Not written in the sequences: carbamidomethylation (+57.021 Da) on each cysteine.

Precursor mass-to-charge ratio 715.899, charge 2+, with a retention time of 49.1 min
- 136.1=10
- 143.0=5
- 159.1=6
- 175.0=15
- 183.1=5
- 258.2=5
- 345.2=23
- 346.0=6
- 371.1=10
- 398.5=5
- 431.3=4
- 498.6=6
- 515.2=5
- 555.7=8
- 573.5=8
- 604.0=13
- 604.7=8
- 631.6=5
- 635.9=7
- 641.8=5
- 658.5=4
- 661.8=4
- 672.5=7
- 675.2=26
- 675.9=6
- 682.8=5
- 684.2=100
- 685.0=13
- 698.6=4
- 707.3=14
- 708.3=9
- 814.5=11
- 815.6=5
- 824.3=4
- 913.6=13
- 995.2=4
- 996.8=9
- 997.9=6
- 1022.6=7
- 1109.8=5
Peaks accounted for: 175.0: y1, 258.2: b2, 345.2: y3, 371.1: b3, 573.5: y5, 635.9: y11^2+, 672.5: y6, 814.5: y7, 815.6: y7 M+1, 913.6: y8
What it could be:
* CPLM[Oxidation]VK[Methyl]VLDAVR (high, 90%)
Chemical formula: C62H111N17O17S2
Explained intensity: 25%
Backbone bonds with an ion: 9 of 11
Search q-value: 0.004
Observed mass: 1429.783 Da
Residues whose order the peaks leave open: L8-D9, A10-V11

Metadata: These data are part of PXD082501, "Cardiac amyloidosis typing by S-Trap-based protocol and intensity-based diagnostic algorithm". The material is from Homo sapiens. Conditions of this sample: material: endomyocardial biopsy, amyloid-rich microdissected area; clinical group: cardiac amyloidosis; extract: S-Trap tryptic digest. Peptides were generated by digestion with trypsin. Note that the data were acquired on Orbitrap Fusion with HCD fragmentation. MS2 resolution: low (0.5 m/z tolerance).